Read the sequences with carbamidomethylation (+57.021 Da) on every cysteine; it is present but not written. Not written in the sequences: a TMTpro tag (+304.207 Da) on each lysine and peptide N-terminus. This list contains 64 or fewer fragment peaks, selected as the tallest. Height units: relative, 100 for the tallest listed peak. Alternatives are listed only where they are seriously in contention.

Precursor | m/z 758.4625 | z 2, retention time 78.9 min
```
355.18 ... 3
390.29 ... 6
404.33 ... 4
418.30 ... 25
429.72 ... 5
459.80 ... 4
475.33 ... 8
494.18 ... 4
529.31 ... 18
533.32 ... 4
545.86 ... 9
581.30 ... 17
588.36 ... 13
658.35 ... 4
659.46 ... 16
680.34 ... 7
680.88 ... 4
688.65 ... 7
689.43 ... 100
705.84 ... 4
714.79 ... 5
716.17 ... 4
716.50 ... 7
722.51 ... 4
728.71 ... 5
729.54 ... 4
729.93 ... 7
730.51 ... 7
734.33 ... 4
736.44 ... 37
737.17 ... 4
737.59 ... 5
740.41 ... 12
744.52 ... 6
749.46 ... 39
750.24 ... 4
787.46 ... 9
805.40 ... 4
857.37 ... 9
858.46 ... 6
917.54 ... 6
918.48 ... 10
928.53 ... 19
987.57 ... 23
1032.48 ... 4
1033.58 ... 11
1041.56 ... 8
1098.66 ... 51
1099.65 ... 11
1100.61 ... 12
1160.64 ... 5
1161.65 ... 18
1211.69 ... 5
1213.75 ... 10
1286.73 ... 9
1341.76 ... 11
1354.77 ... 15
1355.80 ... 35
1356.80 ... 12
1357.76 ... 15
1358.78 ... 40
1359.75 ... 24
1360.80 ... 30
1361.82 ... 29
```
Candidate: LGLAQAELLQR
Probability correct: 0.99
Could also be: none found
Mods: only the fixed ones; Source protein: Thioredoxin domain-containing protein EC-YbbN (KY5_5545, A0A291QGI2); Position in protein: 228-238; Measured neutral mass: 1514.910 Da
Fragment annotation: 529.31: y(4); 658.35: y(5); 857.37: y(7); 928.53: y(8); 1041.56: y(9); 1098.66: y(10); 418.30: b(1); 475.33: b(2); 588.36: b(3); 659.46: b(4); 787.46: b(5); 987.57: b(7); 1100.61: b(8); 1213.75: b(9); 1341.76: b(10); 390.29: a(1); 749.46: precursor-H2O^2; 1099.65: y(10) iso1

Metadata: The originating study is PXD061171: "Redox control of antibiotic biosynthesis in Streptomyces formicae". The sample was obtained from Streptomyces formicae. Recorded for this sample: material: whole-cell biomass; medium: SFM agar; time: 5 days growth. The sample was digested using trypsin. The instrument in this experiment was Orbitrap Eclipse; ions were fragmented by CID. Fragment masses are of low resolution, good to about 0.5 m/z.